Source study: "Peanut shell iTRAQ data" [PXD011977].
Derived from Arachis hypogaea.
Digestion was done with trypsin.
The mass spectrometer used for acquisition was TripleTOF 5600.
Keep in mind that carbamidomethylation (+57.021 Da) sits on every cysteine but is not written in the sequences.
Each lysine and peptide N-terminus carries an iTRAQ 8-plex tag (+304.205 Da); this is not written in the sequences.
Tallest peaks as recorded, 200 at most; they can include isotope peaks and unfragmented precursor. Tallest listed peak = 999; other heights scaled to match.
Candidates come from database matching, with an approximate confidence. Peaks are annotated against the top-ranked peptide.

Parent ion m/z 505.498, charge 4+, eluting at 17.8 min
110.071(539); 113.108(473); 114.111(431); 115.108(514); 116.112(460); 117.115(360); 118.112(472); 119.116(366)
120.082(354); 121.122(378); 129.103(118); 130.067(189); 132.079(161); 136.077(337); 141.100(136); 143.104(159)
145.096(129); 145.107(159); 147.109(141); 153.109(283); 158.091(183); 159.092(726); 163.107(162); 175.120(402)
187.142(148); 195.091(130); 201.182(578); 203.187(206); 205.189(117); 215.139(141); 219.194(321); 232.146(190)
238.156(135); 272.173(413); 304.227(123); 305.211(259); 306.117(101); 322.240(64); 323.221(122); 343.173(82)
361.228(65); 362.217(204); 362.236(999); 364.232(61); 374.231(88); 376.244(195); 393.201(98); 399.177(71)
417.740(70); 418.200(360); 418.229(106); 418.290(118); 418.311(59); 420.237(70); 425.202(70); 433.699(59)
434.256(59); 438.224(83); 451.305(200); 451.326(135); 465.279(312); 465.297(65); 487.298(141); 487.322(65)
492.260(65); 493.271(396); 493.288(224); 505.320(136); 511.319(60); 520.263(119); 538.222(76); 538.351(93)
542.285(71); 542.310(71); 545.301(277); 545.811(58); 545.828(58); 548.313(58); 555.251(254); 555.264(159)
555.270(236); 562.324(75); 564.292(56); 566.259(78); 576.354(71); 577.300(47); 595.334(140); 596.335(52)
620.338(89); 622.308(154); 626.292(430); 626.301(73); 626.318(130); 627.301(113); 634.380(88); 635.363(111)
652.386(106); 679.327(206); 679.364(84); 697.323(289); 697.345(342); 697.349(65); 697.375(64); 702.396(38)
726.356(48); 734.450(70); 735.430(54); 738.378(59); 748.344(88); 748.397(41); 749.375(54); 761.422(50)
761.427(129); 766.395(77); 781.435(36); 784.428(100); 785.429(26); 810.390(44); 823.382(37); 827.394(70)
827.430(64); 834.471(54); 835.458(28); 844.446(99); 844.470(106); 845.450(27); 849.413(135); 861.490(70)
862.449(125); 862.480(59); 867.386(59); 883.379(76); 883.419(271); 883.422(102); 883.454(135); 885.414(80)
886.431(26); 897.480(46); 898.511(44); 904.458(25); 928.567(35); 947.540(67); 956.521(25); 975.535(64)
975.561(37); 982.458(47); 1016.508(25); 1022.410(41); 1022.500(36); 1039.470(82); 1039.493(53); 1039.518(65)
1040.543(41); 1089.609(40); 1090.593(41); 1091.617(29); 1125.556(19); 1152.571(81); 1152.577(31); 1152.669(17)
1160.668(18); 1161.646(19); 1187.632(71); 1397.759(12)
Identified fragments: 175.120 [y1], 418.200 [y4], 555.264 [y5], 626.301 [y6], 697.345 [y7], 883.419 [y8], 1039.518 [y10], 520.263 [y10^2+], 1152.571 [y11], 362.236 [b1], 493.271 [b2], 622.308 [b3], 679.327 [b4], 158.091 [y1-17], 343.173 [y3-18], 433.699 [y8-17^2+], 1022.500 [y10-17], 849.413 [b6-18], 465.279 [a2], 110.071 [immonium H], 159.092 [immonium W], 305.211 [intact tag], 113.108 [reporter ion], 114.111 [reporter ion], 115.108 [reporter ion], 116.112 [reporter ion], 117.115 [reporter ion], 118.112 [reporter ion], 119.116 [reporter ion], 121.122 [reporter ion]
Possible identities:
1) GMEGSTLGVWAAHGEGR (prob. 99%)
Modified residues: only the fixed ones
Molecular formula: C79[13C]7H135N26[15N]O27S
Theoretical neutral mass: 2017.9947 Da
Matched intensity: 40%
Backbone bonds with an ion: 12 of 16
Measured neutral mass: 2017.963 Da